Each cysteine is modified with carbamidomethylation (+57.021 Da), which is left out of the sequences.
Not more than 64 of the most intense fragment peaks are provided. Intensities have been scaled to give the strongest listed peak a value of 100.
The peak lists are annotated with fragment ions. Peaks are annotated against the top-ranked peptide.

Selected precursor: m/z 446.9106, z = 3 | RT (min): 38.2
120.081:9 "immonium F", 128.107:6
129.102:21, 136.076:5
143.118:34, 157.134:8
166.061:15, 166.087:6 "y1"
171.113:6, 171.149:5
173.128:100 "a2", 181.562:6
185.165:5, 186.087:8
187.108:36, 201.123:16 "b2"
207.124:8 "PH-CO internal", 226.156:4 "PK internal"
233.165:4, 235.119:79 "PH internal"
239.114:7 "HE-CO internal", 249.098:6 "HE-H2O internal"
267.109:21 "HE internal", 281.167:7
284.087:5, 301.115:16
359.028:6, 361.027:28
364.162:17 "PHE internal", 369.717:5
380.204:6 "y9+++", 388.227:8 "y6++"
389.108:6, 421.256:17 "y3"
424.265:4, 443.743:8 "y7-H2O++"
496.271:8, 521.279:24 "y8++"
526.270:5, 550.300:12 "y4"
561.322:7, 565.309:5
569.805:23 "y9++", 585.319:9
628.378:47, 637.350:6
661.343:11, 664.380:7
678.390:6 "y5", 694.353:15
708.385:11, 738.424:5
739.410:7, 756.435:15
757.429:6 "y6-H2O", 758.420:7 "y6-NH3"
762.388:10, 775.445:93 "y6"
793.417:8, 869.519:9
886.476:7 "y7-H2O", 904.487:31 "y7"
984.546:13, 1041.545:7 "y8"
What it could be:
1) SIPHEPKEVRF: very strong, 99%
Elemental formula: C61H95N17O17
Calculated monoisotopic mass: 1337.7092 Da
Precursor error: +0.6 ppm
Explained intensity: 55%
Bonds covered: 8 of 10
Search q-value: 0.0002
Protein match: SH3 and multiple ankyrin repeat domains protein 3 (SHANK3, Q9BYB0)
Order not fixed by the main ion series: S1-I2, V9-R10

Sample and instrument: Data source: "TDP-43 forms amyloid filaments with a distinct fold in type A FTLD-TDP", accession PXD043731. Organism: Homo sapiens. Cleavage enzyme: chymotrypsin. Acquisition details: instrument Orbitrap Eclipse, fragmentation HCD.